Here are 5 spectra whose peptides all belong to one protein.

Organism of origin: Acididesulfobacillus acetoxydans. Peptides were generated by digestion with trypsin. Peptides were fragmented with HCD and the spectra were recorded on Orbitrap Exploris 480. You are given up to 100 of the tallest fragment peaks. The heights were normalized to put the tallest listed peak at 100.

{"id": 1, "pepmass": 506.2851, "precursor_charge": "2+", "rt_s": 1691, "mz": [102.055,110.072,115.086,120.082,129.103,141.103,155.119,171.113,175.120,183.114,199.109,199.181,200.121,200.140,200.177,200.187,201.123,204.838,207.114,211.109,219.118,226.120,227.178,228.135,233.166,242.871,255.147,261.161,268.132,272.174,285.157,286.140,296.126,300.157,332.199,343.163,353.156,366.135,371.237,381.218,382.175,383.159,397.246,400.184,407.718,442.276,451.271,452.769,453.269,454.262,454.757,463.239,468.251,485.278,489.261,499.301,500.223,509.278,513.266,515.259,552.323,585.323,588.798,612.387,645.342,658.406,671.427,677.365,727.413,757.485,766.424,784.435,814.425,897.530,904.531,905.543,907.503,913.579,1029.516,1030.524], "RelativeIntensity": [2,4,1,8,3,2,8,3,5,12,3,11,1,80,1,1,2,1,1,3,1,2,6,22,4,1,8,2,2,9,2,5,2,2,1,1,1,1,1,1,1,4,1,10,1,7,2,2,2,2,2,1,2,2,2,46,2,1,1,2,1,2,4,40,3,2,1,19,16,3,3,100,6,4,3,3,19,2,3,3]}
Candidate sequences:
1. NLGDIGGIPR: 0.99
Explained peaks: [(175.120, "y1"), (272.174, "y2"), (442.276, "y4"), (499.301, "y5"), (612.387, "y6"), (727.413, "y7"), (784.435, "y8"), (228.135, "b2"), (285.157, "b3"), (400.184, "b4"), (513.266, "b5"), (255.147, "y2-NH3"), (766.424, "y8-H2O"), (211.109, "b2-NH3"), (268.132, "b3-NH3"), (382.175, "b4-H2O"), (383.159, "b4-NH3"), (200.140, "a2"), (485.278, "a5"), (171.113, "internal-LG"), (286.140, "internal-LGD"), (343.163, "internal-GDIG")]

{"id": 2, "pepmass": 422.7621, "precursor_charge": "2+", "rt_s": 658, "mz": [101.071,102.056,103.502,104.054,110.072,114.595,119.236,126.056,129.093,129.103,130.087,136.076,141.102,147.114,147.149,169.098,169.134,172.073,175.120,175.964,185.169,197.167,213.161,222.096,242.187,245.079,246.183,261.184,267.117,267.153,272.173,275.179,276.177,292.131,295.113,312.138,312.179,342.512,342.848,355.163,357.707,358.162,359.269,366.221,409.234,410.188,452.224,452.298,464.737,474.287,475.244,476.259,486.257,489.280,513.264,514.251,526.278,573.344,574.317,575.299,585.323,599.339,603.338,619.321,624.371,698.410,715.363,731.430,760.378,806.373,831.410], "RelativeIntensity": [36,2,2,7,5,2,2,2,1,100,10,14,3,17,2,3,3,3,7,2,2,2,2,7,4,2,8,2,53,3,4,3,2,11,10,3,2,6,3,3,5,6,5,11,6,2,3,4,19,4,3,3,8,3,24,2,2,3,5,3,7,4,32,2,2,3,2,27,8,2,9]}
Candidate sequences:
1. LKEDIVK: 0.99
Explained peaks: [(147.114, "y1"), (246.183, "y2"), (359.269, "y3"), (474.287, "y4"), (603.338, "y5"), (731.430, "y6"), (366.221, "y6++"), (242.187, "b2"), (486.257, "b4"), (599.339, "b5"), (698.410, "b6"), (129.103, "y1-H2O"), (130.087, "y1-NH3"), (585.323, "y5-H2O"), (357.707, "y6-NH3++"), (358.162, "internal-EDI"), (102.056, "imm. E")]

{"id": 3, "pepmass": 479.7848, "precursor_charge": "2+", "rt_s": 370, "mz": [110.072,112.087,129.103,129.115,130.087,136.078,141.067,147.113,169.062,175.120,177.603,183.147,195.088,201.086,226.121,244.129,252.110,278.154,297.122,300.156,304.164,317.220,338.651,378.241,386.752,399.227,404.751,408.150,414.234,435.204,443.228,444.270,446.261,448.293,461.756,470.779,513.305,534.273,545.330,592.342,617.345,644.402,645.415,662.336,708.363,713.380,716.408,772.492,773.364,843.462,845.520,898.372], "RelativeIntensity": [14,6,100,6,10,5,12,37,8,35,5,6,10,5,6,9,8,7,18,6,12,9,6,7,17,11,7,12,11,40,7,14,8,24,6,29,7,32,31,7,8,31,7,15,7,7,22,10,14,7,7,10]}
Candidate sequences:
1. ADKVVEAVK: 0.99
Explained peaks: [(147.113, "y1"), (317.220, "y3"), (446.261, "y4"), (545.330, "y5"), (644.402, "y6"), (772.492, "y7"), (386.752, "y7++"), (444.270, "y8++"), (414.234, "b4"), (513.305, "b5"), (713.380, "b7"), (129.103, "y1-H2O"), (130.087, "y1-NH3"), (378.241, "y7-NH3++"), (169.062, "b2-H2O"), (470.779, "precursor-H2O++"), (300.156, "internal-VEA"), (399.227, "internal-VVEA")]

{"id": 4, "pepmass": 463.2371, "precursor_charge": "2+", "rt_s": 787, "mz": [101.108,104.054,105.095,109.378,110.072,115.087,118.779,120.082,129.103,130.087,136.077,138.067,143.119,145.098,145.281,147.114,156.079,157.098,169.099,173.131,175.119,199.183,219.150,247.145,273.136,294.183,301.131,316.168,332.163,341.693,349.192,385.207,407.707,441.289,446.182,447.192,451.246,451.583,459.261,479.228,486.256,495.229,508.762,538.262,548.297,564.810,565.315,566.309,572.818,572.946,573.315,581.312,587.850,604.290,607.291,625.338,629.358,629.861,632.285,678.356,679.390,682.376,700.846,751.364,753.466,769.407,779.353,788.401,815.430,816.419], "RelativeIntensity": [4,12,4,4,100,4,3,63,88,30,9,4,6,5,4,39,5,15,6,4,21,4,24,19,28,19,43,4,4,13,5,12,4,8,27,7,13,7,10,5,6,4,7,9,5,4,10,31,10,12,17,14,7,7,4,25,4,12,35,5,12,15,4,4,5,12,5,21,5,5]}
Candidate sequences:
1. HYYPAFK: 0.90
Explained peaks: [(147.114, "y1"), (294.183, "y2"), (625.338, "y5"), (788.401, "y6"), (301.131, "b2"), (632.285, "b5"), (779.353, "b6"), (129.103, "y1-H2O"), (130.087, "y1-NH3"), (446.182, "b3-H2O"), (273.136, "a2"), (604.290, "a5"), (751.364, "a6"), (169.099, "internal-PA"), (316.168, "internal-PAF"), (332.163, "internal-YPA"), (479.228, "internal-YPAF"), (495.229, "internal-YYPA"), (101.108, "imm. K"), (110.072, "imm. H"), (120.082, "imm. F"), (136.077, "imm. Y")]

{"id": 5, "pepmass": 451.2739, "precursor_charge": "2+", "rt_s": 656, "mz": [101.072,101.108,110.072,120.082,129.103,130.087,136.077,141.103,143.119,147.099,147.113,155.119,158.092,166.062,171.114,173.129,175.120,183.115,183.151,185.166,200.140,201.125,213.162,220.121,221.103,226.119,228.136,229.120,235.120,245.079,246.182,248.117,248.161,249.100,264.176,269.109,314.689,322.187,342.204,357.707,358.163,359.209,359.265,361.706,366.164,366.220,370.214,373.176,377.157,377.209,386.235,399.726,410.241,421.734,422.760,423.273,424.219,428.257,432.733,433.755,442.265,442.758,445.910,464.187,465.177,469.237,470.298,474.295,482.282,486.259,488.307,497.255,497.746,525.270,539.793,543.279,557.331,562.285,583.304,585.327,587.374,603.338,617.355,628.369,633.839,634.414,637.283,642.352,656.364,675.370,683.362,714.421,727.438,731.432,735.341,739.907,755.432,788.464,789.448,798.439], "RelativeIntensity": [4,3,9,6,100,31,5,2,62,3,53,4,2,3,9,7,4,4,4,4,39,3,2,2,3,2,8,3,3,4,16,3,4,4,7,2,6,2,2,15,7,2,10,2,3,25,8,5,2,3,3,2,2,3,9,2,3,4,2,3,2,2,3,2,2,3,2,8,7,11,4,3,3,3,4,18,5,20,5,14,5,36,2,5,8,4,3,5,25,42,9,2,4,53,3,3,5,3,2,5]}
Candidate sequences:
1. GLKEDIVK: 0.99
Explained peaks: [(147.113, "y1"), (246.182, "y2"), (359.265, "y3"), (474.295, "y4"), (603.338, "y5"), (731.432, "y6"), (366.220, "y6++"), (422.760, "y7++"), (171.114, "b2"), (428.257, "b4"), (543.279, "b5"), (656.364, "b6"), (755.432, "b7"), (129.103, "y1-H2O"), (130.087, "y1-NH3"), (585.327, "y5-H2O"), (357.707, "y6-NH3++"), (410.241, "b4-H2O"), (525.270, "b5-H2O"), (143.119, "a2"), (628.369, "a6"), (727.438, "a7"), (442.265, "precursor-H2O++"), (442.758, "precursor-NH3++"), (185.166, "internal-IV-CO"), (201.125, "internal-DI-CO"), (213.162, "internal-IV"), (229.120, "internal-DI"), (245.079, "internal-ED"), (358.163, "internal-EDI"), (373.176, "internal-KED"), (486.259, "internal-LKED"), (101.108, "imm. K")]

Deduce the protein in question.
Hydroxylamine reductase (hcp, A0A8S0W699).

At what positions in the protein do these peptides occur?
GLKEDIVK (95-102), LKEDIVK (96-102), HYYPAFK (272-278), ADKVVEAVK (382-390), NLGDIGGIPR (440-449).

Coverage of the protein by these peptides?
Covered: 34 of 549 residues = 6%.